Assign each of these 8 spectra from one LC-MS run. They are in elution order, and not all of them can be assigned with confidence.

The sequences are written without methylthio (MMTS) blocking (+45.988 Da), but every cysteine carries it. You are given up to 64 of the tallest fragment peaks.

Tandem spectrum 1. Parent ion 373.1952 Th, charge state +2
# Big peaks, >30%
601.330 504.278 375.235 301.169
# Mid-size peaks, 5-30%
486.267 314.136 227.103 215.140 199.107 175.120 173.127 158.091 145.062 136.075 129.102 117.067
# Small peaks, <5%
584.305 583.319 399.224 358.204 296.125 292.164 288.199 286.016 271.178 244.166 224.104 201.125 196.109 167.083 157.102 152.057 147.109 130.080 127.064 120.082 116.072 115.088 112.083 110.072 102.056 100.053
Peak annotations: y1 (175.12) | y3 (375.24) | y4 (504.28) | y5 (601.33) | y5²⁺ (301.17) | b2 (145.06) | y1-NH3 (158.09) | y2-NH3 (271.18) | y3-NH3 (358.20) | y4-H2O (486.27) | y5-H2O (583.32) | y5-NH3 (584.31) | y5-H2O²⁺ (292.16) | b3-H2O (224.10) | a2 (117.07) | internal-PE-CO (199.11) | internal-SI (201.13) | internal-PE (227.10) | internal-SPE-H2O (296.13) | internal-SPE (314.14) | Imm-E (102.06)
Best candidate: GSPESIR - strong, 95%
Elemental formula: C30H52N10O12
Precursor mass error: -1.0 ppm

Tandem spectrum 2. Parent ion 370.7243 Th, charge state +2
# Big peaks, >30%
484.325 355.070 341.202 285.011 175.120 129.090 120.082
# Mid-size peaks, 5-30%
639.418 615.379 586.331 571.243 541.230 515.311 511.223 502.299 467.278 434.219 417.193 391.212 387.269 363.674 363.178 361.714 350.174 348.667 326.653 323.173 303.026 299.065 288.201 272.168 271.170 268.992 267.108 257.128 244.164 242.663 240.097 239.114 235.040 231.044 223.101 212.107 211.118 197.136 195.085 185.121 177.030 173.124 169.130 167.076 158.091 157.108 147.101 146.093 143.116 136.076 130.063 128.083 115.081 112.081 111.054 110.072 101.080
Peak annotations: none
Best candidate: unidentified

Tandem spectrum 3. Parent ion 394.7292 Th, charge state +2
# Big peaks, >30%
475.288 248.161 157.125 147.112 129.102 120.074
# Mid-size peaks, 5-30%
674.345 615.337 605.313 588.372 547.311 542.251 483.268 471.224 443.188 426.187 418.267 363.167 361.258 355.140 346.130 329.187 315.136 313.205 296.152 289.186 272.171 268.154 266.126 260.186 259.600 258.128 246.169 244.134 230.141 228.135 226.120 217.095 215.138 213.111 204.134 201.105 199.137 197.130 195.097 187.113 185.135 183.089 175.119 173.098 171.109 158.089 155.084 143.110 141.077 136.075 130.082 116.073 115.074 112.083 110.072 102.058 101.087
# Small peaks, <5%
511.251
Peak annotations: y1 (147.11) | y2 (248.16) | y4 (418.27) | y5 (475.29) | y6 (588.37) | y1-H2O (129.10)
Best candidate: EAIGGITK - strong, 85%
Elemental formula: C34H61N9O12
Precursor mass error: -0.2 ppm

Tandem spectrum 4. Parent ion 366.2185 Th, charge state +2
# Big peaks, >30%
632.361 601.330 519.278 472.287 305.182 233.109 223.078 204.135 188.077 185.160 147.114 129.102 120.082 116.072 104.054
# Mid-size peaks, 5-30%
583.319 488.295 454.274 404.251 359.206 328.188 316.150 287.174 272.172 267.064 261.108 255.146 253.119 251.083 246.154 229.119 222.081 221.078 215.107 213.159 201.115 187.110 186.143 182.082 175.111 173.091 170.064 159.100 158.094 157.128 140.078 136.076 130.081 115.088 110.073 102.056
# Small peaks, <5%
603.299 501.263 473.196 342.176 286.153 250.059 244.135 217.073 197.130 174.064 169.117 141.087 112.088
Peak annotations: y1 (147.11) | y2 (204.14) | y4 (404.25) | y5 (519.28) | y6 (632.36) | b2 (213.16) | b3 (328.19) | y1-H2O (129.10) | y2-NH3 (187.11) | y5-H2O (501.26)
Best candidate: VLDLSGK - very weak, 25%; VLDISGK - very weak, 25%; IVVDTGK - very weak, 10%

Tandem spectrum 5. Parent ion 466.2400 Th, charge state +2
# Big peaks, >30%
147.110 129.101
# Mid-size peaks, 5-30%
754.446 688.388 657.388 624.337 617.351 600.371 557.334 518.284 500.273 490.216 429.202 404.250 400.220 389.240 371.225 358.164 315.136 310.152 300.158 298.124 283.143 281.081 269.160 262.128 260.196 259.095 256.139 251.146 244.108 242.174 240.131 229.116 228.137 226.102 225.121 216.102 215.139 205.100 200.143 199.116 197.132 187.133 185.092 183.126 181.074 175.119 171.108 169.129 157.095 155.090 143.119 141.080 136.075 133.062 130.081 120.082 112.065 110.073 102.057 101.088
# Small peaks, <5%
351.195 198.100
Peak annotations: y1 (147.11) | y2 (260.20) | y3 (389.24) | y4 (518.28) | y5 (617.35) | y6 (688.39) | y1-H2O (129.10) | y3-H2O (371.23) | y4-H2O (500.27) | y7-H2O²⁺ (400.22) | a2 (216.10) | internal-EAV (300.16) | internal-VEE (358.16) | internal-EAVE (429.20)
Best candidate: NEAVEELK - strong, 95%
Elemental formula: C39H66N10O16
Precursor mass error: -0.4 ppm

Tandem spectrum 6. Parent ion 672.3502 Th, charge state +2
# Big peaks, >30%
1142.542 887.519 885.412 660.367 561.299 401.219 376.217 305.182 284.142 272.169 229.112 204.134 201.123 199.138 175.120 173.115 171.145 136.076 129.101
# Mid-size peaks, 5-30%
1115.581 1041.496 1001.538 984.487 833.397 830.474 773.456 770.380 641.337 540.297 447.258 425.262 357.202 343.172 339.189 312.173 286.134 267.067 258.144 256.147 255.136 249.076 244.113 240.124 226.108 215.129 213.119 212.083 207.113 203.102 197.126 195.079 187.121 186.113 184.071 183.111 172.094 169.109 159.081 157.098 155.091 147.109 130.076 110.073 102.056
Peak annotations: y2 (204.13) | y3 (305.18) | y4 (376.22) | y5 (447.26) | y6 (561.30) | y7 (660.37) | y8 (773.46) | y9 (830.47) | y11 (1001.54) | y12 (1115.58) | y1-H2O (129.10) | a2 (201.12) | Imm-E (102.06)
Best candidate: VENNGGLVNAATGK - very strong, 99%
Elemental formula: C55H94N18O21
Precursor mass error: +1.3 ppm

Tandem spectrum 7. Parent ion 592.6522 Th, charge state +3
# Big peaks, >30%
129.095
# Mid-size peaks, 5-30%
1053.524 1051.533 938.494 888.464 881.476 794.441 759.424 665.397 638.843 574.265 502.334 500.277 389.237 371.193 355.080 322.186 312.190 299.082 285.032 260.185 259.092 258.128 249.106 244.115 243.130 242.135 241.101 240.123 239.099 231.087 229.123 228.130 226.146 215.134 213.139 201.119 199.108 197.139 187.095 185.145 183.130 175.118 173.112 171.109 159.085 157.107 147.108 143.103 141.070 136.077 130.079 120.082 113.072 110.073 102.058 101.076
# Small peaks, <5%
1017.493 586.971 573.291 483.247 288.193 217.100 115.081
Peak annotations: y3 (389.24) | y6 (759.42) | y7 (888.46) | y8 (1051.53) | y10²⁺ (638.84) | b4 (500.28) | b4-NH3 (483.25) | precursor-NH3³⁺ (586.97) | Imm-Y (136.08)
Best candidate: KEELPKYEEQLELK - moderate, 80%

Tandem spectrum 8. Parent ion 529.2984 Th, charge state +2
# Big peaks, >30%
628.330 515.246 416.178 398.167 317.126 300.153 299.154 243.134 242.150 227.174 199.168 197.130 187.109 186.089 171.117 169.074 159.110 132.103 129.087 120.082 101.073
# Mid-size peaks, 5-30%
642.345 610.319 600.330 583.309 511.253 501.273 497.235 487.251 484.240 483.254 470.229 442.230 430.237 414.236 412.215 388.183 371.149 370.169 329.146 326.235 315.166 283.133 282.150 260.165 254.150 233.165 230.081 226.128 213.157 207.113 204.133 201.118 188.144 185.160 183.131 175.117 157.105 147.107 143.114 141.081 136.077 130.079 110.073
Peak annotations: y1 (132.10) | y2 (260.17) | b2 (187.11) | b5 (416.18) | b6 (515.25) | b7 (628.33) | y2-H2O (242.15) | y2-NH3 (243.13) | y3-NH3 (300.15) | b5-H2O (398.17) | b6-H2O (497.24) | b7-H2O (610.32) | a2 (159.11) | a5 (388.18) | a6 (487.25) | internal-GGDV (329.15) | Imm-Q (101.07)
Best candidate: VSGGDVILGQI - strong, 95%
Elemental formula: C46H80N12O16
Precursor mass error: +0.7 ppm

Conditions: Organism: Solanum tuberosum. Conditions of this sample: material: tuber tissue. Enzymatic digestion was performed using trypsin. Mass spectrometer: Q Exactive.